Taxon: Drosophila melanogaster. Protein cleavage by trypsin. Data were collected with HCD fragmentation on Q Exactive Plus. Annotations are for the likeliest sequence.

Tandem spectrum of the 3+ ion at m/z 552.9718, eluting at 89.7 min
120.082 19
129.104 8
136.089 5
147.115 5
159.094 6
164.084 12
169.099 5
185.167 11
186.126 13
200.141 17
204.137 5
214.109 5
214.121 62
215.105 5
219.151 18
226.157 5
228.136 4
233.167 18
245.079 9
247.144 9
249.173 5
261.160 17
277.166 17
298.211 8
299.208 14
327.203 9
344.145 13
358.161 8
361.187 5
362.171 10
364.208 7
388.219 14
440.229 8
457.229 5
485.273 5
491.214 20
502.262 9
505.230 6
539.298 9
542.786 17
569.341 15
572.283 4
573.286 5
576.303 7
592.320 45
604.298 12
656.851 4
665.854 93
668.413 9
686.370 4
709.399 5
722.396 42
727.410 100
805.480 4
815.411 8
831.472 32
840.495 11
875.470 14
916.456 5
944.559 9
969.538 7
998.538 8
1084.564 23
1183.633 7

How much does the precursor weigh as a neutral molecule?
It is 1655.894 Da, since (m/z − 1.00728) × 3 gives that value.

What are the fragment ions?
147.115 -> y1 | 204.137 -> y2 | 388.219 -> y4 | 502.262 -> y5 | 727.410 -> y7 | 364.208 -> y7^2 | 840.495 -> y8 | 969.538 -> y9 | 485.273 -> y9^2 | 1084.564 -> y10 | 542.786 -> y10^2 | 1183.633 -> y11 | 592.320 -> y11^2 | 665.854 -> y12^2 | 722.396 -> y13^2 | 214.121 -> b3 | 327.203 -> b4 | 129.104 -> y1-H2O | 709.399 -> y7-H2O | 656.851 -> y12-H2O^2 | 186.126 -> a3 | 299.208 -> a4 | 215.105 -> int VD | 219.151 -> int FV-CO | 226.157 -> int PK | 233.167 -> int IF-CO | 245.079 -> int DE | 247.144 -> int FV | 261.160 -> int IF | 344.145 -> int VDE | 358.161 -> int DEI | 362.171 -> int FVD | 457.229 -> int VDEI | 491.214 -> int FVDE | 120.082 -> Imm-F

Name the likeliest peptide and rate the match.
GGVIFVDEIPKNPSGK - 99%